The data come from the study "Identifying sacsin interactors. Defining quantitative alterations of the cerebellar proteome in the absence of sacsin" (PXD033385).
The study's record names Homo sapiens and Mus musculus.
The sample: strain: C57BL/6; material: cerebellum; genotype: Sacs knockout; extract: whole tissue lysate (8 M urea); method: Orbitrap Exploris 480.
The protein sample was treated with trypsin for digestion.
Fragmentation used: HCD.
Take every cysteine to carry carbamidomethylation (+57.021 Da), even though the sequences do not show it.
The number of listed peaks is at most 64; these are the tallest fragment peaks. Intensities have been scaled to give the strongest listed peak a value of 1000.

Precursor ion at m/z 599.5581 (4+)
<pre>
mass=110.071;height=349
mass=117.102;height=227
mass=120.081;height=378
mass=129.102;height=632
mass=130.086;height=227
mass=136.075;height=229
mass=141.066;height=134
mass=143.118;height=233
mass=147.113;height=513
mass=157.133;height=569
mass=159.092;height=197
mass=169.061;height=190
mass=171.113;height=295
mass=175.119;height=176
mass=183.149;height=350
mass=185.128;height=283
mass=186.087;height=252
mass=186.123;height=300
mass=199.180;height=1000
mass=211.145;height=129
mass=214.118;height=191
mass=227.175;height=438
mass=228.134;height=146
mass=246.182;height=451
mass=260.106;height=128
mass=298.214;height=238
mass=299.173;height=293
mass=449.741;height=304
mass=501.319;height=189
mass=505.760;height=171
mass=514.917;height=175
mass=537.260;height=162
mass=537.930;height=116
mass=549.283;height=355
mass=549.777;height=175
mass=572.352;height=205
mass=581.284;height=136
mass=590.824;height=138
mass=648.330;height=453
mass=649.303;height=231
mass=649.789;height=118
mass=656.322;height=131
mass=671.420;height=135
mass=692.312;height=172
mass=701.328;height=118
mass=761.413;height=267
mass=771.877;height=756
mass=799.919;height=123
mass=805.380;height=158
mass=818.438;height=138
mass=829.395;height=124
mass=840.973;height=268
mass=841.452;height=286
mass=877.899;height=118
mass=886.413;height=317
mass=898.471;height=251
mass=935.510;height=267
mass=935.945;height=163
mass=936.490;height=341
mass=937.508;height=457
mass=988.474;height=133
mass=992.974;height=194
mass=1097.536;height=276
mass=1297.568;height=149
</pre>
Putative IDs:
  IIAINVNDPEAEKFHDIDDVK 99%
Modified residues: none
Matched intensity: 40%
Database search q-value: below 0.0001
Protein: Inorganic pyrophosphatase 2, mitochondrial (Ppa2, Q91VM9)
Position in protein: 199-219
Organism: Mus musculus
Measured neutral mass: 2394.203 Da
Stretches of unproven order: P9-K13, F14-D19
Explained peaks: {"Imm-H": 110.071, "Imm-F": 120.081, "y1-H2O": 129.102, "y1-NH3": 130.086, "y1": 147.113, "a2": 199.180, "b2": 227.175, "y2": 246.182, "b3": 298.214, "int. AIN": 299.173, "y13^3": 514.917, "y9-H2O^2": 549.777, "y13^2": 771.877, "y14^2": 829.395, "y15-NH3^2": 877.899, "y15^2": 886.413, "y16^2": 935.945, "y8": 988.474, "y17^2": 992.974}